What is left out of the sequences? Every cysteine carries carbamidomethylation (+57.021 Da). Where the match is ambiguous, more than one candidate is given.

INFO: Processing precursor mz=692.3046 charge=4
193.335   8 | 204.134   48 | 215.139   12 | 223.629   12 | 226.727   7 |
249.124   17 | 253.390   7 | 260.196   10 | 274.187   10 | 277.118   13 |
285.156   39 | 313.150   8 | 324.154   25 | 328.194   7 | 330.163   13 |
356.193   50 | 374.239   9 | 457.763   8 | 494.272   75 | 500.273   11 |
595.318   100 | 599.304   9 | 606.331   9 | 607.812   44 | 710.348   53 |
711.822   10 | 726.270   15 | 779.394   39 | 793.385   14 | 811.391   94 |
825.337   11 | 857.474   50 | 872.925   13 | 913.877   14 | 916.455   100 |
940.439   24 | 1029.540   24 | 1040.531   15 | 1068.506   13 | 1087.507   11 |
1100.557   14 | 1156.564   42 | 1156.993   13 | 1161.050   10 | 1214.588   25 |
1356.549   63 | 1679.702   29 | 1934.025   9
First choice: CPHAMEVCKQDPPEFETDTGYVR
Conf.: 0.90
Alternatives: none
Elemental formula: C117H176N32O40S3; Mass error: +0.3 ppm; Explained intensity: 45%; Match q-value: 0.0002; Protein match: Peptide/opine/nickel ABC uptake transporter, putative ATP-binding protein (oppD, A0A060HCS9); Taxon: Nitrososphaera viennensis; Precursor neutral mass: 2765.189 Da; Order not fixed by the main ion series: C1-E6, C8-D11, P12-E14, G20-Y21, V22-R23
Labelled peaks:
| m/z | ion |
|---|---|
| 274.187 | y2 +VR |
| 494.272 | y4 +GY |
| 595.318 | y5 +T |
| 710.348 | y6 +D |
| 811.391 | y7 +T |
| 940.439 | y8 +E |
| 1087.507 | y9 +F |
| 726.270 | b6 |
| 825.337 | b7 +V |
| 1356.549 | b11 |
| 1679.702 | b14 +PPE |
| 913.877 | b15++ +F |
| 793.385 | y7-H2O |
| 249.124 | internal-EF-CO |
| 277.118 | internal-EF |
| 324.154 | internal-PPE |

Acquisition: This one is from Nitrososphaera viennensis EN76. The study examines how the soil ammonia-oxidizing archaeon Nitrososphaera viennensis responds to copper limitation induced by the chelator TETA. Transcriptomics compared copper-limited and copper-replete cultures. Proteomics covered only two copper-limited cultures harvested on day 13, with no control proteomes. Conditions of this sample: strain: EN76; material: cells; treatment: copper limitation (TETA chelator); time: 13 days; extract: TRIzol protein extract. The protein sample was treated with trypsin for digestion. Measured on Q Exactive Plus. Fragments with a clear isotope pattern were recalculated as singly charged ions.